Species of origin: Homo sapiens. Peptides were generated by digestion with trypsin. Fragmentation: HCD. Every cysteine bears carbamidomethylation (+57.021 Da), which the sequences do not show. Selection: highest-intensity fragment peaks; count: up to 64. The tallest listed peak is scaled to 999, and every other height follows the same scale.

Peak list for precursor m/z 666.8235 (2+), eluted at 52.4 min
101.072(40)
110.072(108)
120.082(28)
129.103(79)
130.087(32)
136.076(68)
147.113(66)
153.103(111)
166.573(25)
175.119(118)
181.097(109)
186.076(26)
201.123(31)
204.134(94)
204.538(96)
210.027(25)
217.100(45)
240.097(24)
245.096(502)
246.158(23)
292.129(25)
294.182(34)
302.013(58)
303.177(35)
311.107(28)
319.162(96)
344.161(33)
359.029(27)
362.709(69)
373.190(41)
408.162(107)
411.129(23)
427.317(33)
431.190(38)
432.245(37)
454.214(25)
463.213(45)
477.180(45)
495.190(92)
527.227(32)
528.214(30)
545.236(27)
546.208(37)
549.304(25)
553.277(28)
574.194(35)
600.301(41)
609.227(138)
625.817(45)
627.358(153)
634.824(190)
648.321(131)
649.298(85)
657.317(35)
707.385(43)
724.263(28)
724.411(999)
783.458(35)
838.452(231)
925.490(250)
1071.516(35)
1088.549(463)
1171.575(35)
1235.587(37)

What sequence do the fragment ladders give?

Precursor at m/z 666.8235 and 2+, hence neutral mass 1331.632 Da.

From the C-terminus, the y series, with water plus one proton (19.018) as its origin:
y1 175.119: +156.101 = R
y2 246.158: +71.039 = A
y3 303.177: +57.019 = G
y 627.358: +324.181 = residues left unassigned
y 724.411: +97.053 = P
y 838.452: +114.041 = N
y 925.490: +87.038 = S
y 1088.549: +163.059 = Y
y 1235.587: +147.038 = M(+15.99)
MH+ minus the last y ion: 97.05 = P

b series from the N-terminal end, starting value H+ (1.007):
b2 245.096: +244.089 = possibly D + E, or M(+15.99) + P
b3 408.162: +163.066 = Y
b4 495.190: +87.028 = S
b5 609.227: +114.037 = N

That gives PM[Oxidation]YSNP(324.181 Da)GAR; these steps do not settle the rest.

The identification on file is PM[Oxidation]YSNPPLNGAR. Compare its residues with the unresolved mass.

PLN accounts for the 324.181 gap (calc. 324.180).
The whole peptide comes to 1331.629 Da, against 1331.632 measured.

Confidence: probable, 95%
Labelled peaks: 136.076: immonium Y, 175.119: y1, 181.097: b2-CH4SO, 217.100: a2, 245.096: b2, 246.158: y2, 303.177: y3, 311.107: int M[Oxidation]Y, 344.161: b3-CH4SO, 362.709: y7++, 408.162: b3, 431.190: b4-CH4SO, 477.180: b4-H2O, 495.190: b4, 545.236: b5-CH4SO, 609.227: b5, 627.358: y6, 634.824: precursor-CH4SO++, 707.385: y7-NH3, 724.411: y7, 838.452: y8, 925.490: y9, 1071.516: y10-NH3, 1088.549: y10, 1235.587: y11